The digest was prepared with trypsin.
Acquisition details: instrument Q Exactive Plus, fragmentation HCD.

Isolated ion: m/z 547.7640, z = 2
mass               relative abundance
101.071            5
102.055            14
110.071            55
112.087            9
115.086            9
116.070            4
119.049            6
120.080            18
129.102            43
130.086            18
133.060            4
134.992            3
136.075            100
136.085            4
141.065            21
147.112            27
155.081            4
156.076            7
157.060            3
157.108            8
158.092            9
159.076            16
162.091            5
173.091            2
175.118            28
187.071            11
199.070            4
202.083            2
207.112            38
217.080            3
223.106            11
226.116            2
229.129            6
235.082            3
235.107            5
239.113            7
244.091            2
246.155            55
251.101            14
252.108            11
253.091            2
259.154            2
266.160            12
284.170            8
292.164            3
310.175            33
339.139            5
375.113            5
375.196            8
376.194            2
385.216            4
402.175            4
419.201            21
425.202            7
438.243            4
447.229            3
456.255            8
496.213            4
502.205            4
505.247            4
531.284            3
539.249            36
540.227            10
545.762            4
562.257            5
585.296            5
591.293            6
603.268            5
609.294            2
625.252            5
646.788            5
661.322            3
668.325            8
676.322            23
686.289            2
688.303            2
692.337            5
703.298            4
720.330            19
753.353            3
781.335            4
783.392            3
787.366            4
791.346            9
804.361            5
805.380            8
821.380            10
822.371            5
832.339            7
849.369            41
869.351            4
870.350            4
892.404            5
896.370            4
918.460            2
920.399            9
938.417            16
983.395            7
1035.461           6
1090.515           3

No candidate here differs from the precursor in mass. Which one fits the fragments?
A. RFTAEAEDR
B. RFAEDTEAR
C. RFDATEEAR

C, i.e. RFDATEEAR. Counting the matched b and y ions gives 5 for A, 8 for B and 10 for C.

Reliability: 99%
Explained peaks: imm(E) 102.055; imm(R-NH3) 112.087; imm(F) 120.080; y1-H2O 157.108; y1-NH3 158.092; y1 175.118; y2-NH3 229.129; y2 246.155; y3 375.196; b3-NH3 402.175; b3 419.201; p-NH3++ 539.249; y6 676.322; a6 692.337; b6-NH3 703.298; b6 720.330; y7 791.346; a7 821.380; b7-NH3 832.339; b7 849.369; b8 920.399; y8 938.417